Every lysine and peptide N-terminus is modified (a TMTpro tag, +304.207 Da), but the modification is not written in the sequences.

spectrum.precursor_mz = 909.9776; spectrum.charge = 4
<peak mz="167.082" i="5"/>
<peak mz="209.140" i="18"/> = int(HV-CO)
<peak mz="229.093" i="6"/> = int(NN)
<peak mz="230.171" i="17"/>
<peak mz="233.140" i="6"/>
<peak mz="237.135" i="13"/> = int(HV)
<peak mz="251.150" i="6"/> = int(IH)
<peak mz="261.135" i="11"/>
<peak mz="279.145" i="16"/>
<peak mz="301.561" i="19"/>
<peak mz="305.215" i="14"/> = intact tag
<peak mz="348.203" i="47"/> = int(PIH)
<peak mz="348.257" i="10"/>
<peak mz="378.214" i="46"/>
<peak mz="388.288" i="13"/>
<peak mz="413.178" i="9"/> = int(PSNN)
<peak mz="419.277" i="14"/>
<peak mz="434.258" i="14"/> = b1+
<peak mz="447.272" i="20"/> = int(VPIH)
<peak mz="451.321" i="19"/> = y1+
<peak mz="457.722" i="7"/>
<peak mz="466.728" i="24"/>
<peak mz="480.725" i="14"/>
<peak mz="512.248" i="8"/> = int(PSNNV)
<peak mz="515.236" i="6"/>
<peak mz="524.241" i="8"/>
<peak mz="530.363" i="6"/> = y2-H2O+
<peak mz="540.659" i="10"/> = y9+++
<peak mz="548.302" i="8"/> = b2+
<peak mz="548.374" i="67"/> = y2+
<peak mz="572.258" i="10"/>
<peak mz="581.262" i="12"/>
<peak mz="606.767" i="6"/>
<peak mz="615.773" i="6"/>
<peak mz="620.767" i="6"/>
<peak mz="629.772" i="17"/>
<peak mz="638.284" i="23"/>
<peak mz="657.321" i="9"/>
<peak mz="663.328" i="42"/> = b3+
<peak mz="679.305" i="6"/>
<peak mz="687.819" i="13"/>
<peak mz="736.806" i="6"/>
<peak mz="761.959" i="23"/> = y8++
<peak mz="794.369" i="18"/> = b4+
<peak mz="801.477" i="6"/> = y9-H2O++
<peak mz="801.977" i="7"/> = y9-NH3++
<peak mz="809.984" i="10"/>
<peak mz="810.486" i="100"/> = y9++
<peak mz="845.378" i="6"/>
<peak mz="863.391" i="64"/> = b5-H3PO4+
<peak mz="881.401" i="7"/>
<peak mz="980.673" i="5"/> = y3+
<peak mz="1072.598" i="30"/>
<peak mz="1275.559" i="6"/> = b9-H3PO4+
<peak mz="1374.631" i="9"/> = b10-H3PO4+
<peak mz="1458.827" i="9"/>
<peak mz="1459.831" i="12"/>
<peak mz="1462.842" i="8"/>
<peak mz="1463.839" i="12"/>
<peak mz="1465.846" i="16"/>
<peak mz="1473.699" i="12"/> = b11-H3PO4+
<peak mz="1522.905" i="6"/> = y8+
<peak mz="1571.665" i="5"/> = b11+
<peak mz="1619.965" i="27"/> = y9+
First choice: ENDMS(ph)PSNNVVPIHVPPTTENKPK, 60%; ENDMSPS(ph)NNVVPIHVPPTTENKPK, 35%
Protein: Ras-related protein Rab-11A (Rab11a, P62492); Protein positions: 186-209; Precursor neutral mass: 3635.881 Da

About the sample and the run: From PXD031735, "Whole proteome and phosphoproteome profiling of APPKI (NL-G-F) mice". The origin of the sample is Mus musculus. Sample conditions: material: brain. Enzymatic digestion was performed using trypsin. Fragment spectra were generated by HCD and measured on Q Exactive HF.